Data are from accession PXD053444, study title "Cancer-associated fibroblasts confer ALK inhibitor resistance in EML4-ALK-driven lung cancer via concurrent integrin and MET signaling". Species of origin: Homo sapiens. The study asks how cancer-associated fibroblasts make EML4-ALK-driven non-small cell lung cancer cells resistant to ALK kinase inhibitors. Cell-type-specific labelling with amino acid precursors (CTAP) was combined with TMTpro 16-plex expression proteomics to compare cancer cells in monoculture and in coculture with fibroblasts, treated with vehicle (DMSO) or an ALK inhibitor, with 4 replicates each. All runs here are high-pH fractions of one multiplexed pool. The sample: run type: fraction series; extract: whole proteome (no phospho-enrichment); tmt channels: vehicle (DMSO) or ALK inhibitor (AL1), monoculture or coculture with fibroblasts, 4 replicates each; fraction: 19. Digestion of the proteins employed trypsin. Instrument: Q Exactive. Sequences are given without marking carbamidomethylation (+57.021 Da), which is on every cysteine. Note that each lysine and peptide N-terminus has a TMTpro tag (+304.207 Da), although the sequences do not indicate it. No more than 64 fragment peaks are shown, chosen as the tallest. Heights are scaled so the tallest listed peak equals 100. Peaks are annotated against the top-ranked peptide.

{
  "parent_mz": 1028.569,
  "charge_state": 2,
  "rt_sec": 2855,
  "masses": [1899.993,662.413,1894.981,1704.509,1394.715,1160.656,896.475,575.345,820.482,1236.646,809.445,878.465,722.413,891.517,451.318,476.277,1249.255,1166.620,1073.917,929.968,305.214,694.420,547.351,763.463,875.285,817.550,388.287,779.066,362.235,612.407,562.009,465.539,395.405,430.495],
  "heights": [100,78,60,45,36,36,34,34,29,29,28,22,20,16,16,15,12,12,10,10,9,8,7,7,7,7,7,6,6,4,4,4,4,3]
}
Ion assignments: 451.318: y1 | 662.413: y3 | 763.463: y4 | 820.482: y5 | 891.517: y6 | 1160.656: y9 | 362.235: b1 | 476.277: b2 | 575.345: b3 | 722.413: b4 | 809.445: b5 | 896.475: b6 | 1236.646: b10 | 1394.715: b12 | 878.465: b6-H2O | 547.351: a3 | 694.420: a4 | 305.214: intact tag
Match: GNVFSSPTAAGTPNK
P(correct): 99%
Next best: -
Elemental formula: C78[13C]14H148N20[15N]4O28 | Monoisotopic mass: 2055.1246 Da | Intensity explained: 59% | Precursor neutral mass: 2055.123 Da